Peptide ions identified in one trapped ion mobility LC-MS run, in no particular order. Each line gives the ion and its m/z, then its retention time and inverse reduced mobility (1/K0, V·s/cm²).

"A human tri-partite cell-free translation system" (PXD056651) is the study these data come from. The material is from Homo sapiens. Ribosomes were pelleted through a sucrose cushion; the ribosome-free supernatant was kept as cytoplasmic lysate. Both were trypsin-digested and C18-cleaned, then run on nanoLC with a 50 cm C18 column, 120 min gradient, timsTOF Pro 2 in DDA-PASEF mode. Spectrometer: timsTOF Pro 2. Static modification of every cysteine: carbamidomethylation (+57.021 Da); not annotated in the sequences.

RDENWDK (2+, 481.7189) RT 9.6 min; 1/K0 = 0.798
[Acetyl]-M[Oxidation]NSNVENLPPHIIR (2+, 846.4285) RT 65.1 min; 1/K0 = 1.102
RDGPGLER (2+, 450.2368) RT 11.0 min; 1/K0 = 0.781
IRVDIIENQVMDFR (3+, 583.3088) RT 84.7 min; 1/K0 = 0.834
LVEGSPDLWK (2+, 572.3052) RT 60.4 min; 1/K0 = 0.871
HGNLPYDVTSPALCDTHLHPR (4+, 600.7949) RT 55.6 min; 1/K0 = 0.886
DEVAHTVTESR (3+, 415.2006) RT 15.8 min; 1/K0 = 0.737
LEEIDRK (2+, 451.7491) RT 12.5 min; 1/K0 = 0.804
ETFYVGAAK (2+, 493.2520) RT 39.2 min; 1/K0 = 0.808
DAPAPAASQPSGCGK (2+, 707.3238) RT 17.6 min; 1/K0 = 0.945
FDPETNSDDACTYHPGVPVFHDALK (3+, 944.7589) RT 67.7 min; 1/K0 = 1.011
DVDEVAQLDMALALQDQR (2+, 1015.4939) RT 98.8 min; 1/K0 = 1.167
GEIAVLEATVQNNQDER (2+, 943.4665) RT 67.7 min; 1/K0 = 1.108
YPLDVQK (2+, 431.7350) RT 34.0 min; 1/K0 = 0.792
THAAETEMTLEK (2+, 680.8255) RT 22.9 min; 1/K0 = 0.943
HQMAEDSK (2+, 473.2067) RT 3.7 min; 1/K0 = 0.791
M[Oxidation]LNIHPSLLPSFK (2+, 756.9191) RT 77.6 min; 1/K0 = 1.043
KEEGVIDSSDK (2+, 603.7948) RT 12.1 min; 1/K0 = 0.860
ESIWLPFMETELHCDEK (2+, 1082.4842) RT 98.7 min; 1/K0 = 1.212
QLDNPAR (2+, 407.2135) RT 13.3 min; 1/K0 = 0.749
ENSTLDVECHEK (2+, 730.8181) RT 19.7 min; 1/K0 = 0.981
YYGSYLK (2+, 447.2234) RT 35.1 min; 1/K0 = 0.803
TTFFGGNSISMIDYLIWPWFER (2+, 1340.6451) RT 106.3 min; 1/K0 = 1.326
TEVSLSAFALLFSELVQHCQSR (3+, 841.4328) RT 83.4 min; 1/K0 = 1.023
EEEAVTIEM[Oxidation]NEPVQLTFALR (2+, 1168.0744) RT 95.6 min; 1/K0 = 1.230
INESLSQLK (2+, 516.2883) RT 47.1 min; 1/K0 = 0.838
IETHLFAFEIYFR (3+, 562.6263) RT 101.8 min; 1/K0 = 0.808
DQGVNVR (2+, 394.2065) RT 13.7 min; 1/K0 = 0.751
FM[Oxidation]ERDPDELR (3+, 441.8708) RT 25.9 min; 1/K0 = 0.753
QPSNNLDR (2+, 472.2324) RT 10.4 min; 1/K0 = 0.789
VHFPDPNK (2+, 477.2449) RT 25.9 min; 1/K0 = 0.770
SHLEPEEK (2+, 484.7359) RT 9.6 min; 1/K0 = 0.817
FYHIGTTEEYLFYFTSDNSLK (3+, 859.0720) RT 100.0 min; 1/K0 = 0.966
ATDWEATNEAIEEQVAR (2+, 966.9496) RT 67.4 min; 1/K0 = 1.106
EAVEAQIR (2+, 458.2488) RT 23.7 min; 1/K0 = 0.788
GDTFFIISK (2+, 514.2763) RT 74.6 min; 1/K0 = 0.816
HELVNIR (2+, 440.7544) RT 26.1 min; 1/K0 = 0.809
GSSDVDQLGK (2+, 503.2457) RT 19.0 min; 1/K0 = 0.817
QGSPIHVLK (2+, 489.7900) RT 29.3 min; 1/K0 = 0.841
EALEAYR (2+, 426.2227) RT 25.3 min; 1/K0 = 0.749
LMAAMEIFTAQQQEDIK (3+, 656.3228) RT 89.5 min; 1/K0 = 0.919
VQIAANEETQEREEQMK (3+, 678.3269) RT 29.7 min; 1/K0 = 0.916
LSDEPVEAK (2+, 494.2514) RT 20.7 min; 1/K0 = 0.829
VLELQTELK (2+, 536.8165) RT 59.6 min; 1/K0 = 0.873
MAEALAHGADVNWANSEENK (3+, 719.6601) RT 52.5 min; 1/K0 = 0.966
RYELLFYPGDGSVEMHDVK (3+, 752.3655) RT 73.7 min; 1/K0 = 1.030
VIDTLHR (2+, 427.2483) RT 18.2 min; 1/K0 = 0.774
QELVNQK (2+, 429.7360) RT 12.5 min; 1/K0 = 0.764
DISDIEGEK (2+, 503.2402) RT 32.0 min; 1/K0 = 0.802
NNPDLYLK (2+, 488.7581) RT 39.8 min; 1/K0 = 0.861
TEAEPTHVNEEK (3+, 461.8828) RT 10.8 min; 1/K0 = 0.800
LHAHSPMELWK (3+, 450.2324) RT 45.9 min; 1/K0 = 0.823
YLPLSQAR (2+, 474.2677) RT 40.8 min; 1/K0 = 0.809